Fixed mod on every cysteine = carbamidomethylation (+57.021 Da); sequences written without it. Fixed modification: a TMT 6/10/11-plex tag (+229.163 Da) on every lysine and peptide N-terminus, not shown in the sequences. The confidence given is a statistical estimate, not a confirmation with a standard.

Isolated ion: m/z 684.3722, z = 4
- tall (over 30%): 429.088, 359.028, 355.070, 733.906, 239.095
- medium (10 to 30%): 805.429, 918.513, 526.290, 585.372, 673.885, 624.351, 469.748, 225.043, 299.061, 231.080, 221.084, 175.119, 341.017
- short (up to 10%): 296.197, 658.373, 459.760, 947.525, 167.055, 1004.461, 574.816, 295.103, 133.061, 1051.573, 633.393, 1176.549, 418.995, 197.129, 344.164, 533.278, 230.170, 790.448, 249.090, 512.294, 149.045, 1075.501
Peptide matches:
1. GATHLNDIPVVIVTADDNTAALER, fairly high, 90%
Theoretical neutral mass: 2733.4500 Da | Mass error: +3.5 ppm | Bond coverage: 9 of 23 | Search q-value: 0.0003 | Source protein: diguanylate cyclase (DQK91_11710, A0A6P1ZJF7) | Residues: 76-99 | Species: Oceanidesulfovibrio marinus | Observed mass: 2733.460 Da | Residues whose order the peaks leave open: G1-D7, I12-V13, D16-E23
Fragment ions: [(175.119, "y(1)+"), (1004.461, "y(9)+"), (1075.501, "y(10)+"), (1176.549, "y(11)+"), (469.748, "b(7)++"), (1051.573, "b(8)+"), (526.290, "b(8)++"), (574.816, "b(9)++"), (624.351, "b(10)++"), (673.885, "b(11)++"), (230.170, "cleaved tag")]

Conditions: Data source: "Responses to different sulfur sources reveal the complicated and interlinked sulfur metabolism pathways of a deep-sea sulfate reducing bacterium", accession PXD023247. This sample is of Oceanidesulfovibrio marinus origin. Proteolytic enzyme: trypsin. Fragmentation by HCD; spectra measured on Q Exactive Plus.